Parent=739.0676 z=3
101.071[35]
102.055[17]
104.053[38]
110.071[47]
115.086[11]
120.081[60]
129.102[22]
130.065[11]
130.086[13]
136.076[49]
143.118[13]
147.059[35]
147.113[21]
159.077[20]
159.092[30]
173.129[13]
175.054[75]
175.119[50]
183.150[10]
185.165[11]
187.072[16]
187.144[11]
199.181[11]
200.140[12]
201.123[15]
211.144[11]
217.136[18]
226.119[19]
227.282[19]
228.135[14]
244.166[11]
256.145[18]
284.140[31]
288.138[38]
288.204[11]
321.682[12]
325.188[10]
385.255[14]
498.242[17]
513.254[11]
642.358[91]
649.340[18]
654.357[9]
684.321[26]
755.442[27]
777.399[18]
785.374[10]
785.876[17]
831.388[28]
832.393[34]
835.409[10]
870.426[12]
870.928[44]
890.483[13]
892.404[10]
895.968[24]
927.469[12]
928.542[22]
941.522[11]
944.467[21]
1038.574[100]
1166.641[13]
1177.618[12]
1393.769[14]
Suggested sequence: (+43.01)-MIIGNIHNLQPWLPQELR, 0.90
Precursor error: +3.5 ppm
Cleavages seen: 10 of 17
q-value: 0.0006
Neutral mass: 2214.181 Da
Order not fixed by the main ion series: I3-H7, N8-L9, P14-E16
Ion assignments: y8 1038.574, y5 642.358, b1 175.054, y1 175.119, imm. H 110.071, b2 288.138, imm. M 104.053, a1 147.059, imm. Q 101.071, internal-PW 284.140, imm. W 159.092, y6 755.442, internal-QP 226.119, internal-PW-CO 256.145, imm. E 102.055, internal-NI 228.135, y11 1393.769, y9 1166.641, y5++ 321.682, internal-NI-CO 200.140, b10 1177.618, y2 288.204, y7 941.522, internal-LP 211.144, internal-LP-CO 183.150

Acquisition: Digestion of the proteins employed trypsin. Note that fragmentation was by HCD.